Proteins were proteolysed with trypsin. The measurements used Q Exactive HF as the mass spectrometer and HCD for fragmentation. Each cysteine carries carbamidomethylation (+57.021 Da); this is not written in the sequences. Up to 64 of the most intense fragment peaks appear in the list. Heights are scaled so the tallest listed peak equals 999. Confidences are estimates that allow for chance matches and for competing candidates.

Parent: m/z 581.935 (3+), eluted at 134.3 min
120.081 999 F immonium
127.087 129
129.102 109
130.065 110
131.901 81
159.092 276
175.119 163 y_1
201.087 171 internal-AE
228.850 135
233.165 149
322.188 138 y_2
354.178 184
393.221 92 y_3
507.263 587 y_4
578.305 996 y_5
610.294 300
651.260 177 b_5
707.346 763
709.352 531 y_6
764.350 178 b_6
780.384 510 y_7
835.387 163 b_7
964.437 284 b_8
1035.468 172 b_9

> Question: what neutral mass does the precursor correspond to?
The value is 1742.783 Da, the product of (m/z − 1.00728) and 3.

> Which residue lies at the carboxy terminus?
Arginine, written R.

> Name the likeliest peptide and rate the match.
KDYEDLAEAMANAFR
Estimated probability: 0.90

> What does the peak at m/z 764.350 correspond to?
It is b_6 at m/z 764.350: the first 6 residues (KDYEDL), charge 1+.